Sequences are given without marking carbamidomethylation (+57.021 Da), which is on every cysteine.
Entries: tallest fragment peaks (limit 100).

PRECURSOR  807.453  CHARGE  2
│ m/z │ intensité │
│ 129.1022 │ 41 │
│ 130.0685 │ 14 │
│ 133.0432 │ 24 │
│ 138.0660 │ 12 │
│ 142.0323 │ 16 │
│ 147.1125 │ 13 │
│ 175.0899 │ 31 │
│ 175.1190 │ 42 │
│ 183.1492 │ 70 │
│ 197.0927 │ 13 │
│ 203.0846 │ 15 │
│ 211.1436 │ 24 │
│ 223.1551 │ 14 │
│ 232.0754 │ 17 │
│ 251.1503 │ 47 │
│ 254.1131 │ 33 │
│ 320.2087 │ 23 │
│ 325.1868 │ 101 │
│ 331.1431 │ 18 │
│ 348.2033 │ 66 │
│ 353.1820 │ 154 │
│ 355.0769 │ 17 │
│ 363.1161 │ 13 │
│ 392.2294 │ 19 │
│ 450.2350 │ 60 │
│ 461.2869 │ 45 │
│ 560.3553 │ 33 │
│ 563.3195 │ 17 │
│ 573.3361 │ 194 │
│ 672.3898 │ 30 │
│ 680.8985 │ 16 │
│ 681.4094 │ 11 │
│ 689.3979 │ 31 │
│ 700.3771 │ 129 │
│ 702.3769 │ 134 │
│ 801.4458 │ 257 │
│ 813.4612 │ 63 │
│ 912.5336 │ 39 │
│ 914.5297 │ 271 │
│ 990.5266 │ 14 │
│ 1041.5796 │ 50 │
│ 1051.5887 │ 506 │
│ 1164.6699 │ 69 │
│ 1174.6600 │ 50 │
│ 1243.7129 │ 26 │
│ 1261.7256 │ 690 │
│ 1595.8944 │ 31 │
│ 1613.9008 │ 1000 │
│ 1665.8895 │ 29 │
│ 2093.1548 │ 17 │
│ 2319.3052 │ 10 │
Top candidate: VN(-nh3)GVPLHLVEPSTLR
Confidence: 70%
Competing matches: none of these (prob. 30%)
Observed mass: 1612.891 Da
Identified fragments:
| m/z | ion |
|---|---|
| 175.1190 | y1+ |
| 183.1492 | PL-CO internal |
| 197.0927 | b2+ |
| 211.1436 | PL internal |
| 223.1551 | LH-CO internal |
| 251.1503 | LH internal |
| 254.1131 | b3+ |
| 325.1868 | a4+ |
| 348.2033 | PLH internal |
| 353.1820 | b4+ |
| 450.2350 | b5+ |
| 461.2869 | PLHL internal |
| 560.3553 | PLHLV internal |
| 563.3195 | b6+ |
| 573.3361 | y5+ |
| 672.3898 | y12-NH3++ |
| 680.8985 | y12++ |
| 689.3979 | PLHLVE internal |
| 700.3771 | b7+ |
| 702.3769 | y6+ |
| 801.4458 | y7+ |
| 813.4612 | b8+ |
| 912.5336 | b9+ |
| 914.5297 | y8+ |
| 1041.5796 | b10+ |
| 1051.5887 | y9+ |
| 1164.6699 | y10+ |
| 1243.7129 | y11-H2O+ |
| 1261.7256 | y11+ |
| 1613.9008 | precursor+ |

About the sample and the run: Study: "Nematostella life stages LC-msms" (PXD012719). Origin (species): Nematostella vectensis. Protease used: trypsin. The measurements were made on Q Exactive. Where isotope peaks gave a fragment's charge, it was converted to its singly charged m/z.